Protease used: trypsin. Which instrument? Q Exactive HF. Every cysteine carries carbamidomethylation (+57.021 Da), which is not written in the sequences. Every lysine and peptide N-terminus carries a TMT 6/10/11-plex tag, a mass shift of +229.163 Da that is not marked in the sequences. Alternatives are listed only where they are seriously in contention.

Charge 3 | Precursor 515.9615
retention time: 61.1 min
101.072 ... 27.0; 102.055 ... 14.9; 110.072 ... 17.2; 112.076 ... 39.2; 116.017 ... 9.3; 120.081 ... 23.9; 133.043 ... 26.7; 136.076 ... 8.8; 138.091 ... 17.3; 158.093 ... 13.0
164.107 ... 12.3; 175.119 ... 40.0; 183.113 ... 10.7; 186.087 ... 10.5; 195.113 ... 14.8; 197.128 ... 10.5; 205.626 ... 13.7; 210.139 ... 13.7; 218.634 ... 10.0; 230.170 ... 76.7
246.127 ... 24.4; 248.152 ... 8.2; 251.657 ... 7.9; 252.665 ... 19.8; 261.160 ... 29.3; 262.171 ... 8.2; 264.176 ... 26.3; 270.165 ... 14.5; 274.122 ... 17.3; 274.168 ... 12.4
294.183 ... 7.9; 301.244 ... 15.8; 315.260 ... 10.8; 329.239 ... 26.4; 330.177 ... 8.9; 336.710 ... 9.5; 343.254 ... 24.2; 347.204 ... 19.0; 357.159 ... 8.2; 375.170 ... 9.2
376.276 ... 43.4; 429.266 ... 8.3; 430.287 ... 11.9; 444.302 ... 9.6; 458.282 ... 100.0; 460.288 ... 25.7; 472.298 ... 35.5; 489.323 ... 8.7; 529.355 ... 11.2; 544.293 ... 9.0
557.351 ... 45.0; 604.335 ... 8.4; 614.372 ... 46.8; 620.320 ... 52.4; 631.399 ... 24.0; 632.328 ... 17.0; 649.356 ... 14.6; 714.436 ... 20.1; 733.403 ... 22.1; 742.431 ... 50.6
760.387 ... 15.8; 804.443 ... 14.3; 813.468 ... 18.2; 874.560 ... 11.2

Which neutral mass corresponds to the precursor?
Using (m/z − 1.00728) × 3, the mass is 1544.863 Da.

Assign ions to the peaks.
175.119	y1 +R
347.204	y3 +TA
460.288	y4 +L
620.320	y5 +C
733.403	y6 +L
804.443	y7 +A
329.239	b1 +V
458.282	b2 +E
557.351	b3 +V
614.372	b4 +G
742.431	b5 +Q
813.468	b6 +A
158.093	y1-NH3
330.177	y3-NH3
301.244	a1
430.287	a2
529.355	a3
714.436	a5
357.159	int. CLT-H2O
375.170	int. CLT
101.072	imm(Q)
102.055	imm(E)
133.043	imm(C(cam))
230.170	cleaved tag

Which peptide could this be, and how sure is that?
VEVGQALCLTAR (very high)

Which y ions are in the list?
y1, y3, y4, y5, y6 and y7.

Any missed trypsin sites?
There are none.